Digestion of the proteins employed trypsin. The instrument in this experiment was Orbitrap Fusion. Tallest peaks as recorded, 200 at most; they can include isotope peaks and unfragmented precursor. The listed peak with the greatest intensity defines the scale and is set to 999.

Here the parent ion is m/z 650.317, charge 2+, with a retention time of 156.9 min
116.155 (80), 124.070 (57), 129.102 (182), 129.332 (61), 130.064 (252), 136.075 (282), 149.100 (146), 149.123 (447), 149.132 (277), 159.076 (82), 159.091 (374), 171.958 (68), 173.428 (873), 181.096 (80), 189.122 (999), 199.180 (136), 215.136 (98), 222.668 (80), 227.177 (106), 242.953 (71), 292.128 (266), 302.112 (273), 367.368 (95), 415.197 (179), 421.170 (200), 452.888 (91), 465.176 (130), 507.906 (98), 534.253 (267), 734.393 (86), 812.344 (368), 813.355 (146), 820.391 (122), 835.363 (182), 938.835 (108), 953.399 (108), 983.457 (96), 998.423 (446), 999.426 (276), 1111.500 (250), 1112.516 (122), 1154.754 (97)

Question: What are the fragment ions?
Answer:
| m/z | ion |
|---|---|
| 189.122 | y2 +IG |
| 292.128 | b2 +YQ |
| 421.170 | b3 +E |
| 534.253 | b4 +L |
| 812.344 | b6 +YD |
| 998.423 | b7 +W |
| 1111.500 | b8 +L |
| 199.180 | int LI-28 |
| 227.177 | int LI |
| 302.112 | int DW |
| 415.197 | int DWL |
| 465.176 | int YDW |
| 136.075 | imm. Y |
| 159.091 | imm. W |
| 999.426 | b7 isotope |

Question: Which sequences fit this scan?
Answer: YQELYDWLIG (prob. 99%)

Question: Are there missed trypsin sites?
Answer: No missed sites.

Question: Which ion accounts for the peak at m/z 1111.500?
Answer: m/z 1111.500, ion b8, the first 8 residues (YQELYDWL), charge 1+.

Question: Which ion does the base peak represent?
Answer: The ion observed at m/z 189.122 is y2. It represents the last 2 residues (IG), charge 1+.

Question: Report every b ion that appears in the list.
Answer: b2, b3, b4, b6, b7 and b8.